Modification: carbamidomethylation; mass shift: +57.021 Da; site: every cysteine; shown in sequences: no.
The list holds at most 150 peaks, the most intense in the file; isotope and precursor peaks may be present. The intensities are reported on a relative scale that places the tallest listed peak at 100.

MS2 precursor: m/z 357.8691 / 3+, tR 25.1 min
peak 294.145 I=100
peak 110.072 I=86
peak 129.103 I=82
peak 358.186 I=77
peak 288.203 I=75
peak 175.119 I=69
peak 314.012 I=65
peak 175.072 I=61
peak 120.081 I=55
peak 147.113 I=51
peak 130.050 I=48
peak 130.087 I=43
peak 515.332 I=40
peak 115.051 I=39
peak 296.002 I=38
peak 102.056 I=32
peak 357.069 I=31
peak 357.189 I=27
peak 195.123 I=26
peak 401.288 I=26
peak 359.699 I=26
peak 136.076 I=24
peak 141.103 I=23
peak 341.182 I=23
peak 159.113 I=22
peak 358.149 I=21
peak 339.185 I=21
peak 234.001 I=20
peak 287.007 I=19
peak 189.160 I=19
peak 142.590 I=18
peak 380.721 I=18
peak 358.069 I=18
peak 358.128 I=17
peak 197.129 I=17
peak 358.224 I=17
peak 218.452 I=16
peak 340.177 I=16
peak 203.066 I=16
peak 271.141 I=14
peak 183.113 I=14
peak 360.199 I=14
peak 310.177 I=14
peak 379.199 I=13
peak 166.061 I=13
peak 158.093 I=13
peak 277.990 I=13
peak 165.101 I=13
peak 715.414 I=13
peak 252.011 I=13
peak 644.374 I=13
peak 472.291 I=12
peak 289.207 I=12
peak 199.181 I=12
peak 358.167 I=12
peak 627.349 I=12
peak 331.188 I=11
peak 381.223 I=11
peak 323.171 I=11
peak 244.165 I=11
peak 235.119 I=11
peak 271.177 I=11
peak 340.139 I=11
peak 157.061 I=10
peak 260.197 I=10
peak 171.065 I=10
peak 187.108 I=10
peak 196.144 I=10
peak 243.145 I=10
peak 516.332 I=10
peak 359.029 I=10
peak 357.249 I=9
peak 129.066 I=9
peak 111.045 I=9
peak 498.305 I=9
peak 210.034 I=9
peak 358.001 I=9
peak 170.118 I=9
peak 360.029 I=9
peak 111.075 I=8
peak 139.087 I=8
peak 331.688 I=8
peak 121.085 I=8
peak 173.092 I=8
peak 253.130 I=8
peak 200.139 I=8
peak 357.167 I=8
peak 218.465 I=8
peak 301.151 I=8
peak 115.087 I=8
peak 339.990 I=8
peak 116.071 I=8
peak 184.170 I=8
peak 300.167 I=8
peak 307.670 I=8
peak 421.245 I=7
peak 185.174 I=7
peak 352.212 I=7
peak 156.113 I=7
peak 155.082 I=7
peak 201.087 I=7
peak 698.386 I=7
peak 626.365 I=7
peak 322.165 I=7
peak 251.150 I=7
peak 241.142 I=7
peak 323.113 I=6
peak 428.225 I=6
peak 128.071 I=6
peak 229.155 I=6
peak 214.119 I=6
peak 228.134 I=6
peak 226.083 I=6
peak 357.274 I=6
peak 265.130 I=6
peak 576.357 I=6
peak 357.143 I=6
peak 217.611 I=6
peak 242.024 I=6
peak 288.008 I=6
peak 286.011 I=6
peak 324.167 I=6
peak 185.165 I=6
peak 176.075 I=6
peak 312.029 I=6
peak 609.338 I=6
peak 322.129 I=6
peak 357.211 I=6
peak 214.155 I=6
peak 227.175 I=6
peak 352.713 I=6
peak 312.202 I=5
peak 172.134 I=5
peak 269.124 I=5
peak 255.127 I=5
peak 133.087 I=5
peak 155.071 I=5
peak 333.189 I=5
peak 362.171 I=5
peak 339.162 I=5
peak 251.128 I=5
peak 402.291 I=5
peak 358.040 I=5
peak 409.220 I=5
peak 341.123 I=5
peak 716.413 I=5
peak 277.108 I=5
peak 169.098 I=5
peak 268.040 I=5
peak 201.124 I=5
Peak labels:
y1 +R 175.119
y2 +L 288.203
y3 +L 401.288
y4 +N 515.332
y5 +E 644.374
y6 +A 715.414
b3 +NK[GG]A 428.225
y1-NH3 158.093
y2-NH3 271.177
y4-NH3 498.305
y5-H2O 626.365
y5-NH3 627.349
y6-NH3 698.386
imm(E) 102.056
y2 iso1 289.207
y3 iso1 402.291
y4 iso1 516.332
y6 iso1 716.413
Putative peptide: NK[GG]AENLLR
P(correct): 0.99
Modifications: a diglycine remnant of ubiquitin on K2; Molecular formula: C44H78N16O15; Calculated mass: 1070.5833 Da; Error: +2.1 ppm; Explained intensity: 16%; Bonds covered: 6 of 7; Protein match: Phosphatidylinositol 3-kinase regulatory subunit alpha (PIK3R1, P27986); Residues: 632-639; Species: Homo sapiens; Neutral mass: 1070.585 Da; Residues the ladder does not order: N1-K2

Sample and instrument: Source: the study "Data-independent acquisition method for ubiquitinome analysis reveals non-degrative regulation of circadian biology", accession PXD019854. Organism: Homo sapiens. The sample: strain: U2OS; material: cells; treatment: MG132 (proteasome inhibitor); dose: 10 µM; time: 4 h; medium: DMEM with 10% fetal bovine serum; extract: diGly (K-ε-GG) antibody enrichment; fraction: pool P2. Protein cleavage by trypsin. Spectra from Q Exactive, fragmentation method HCD.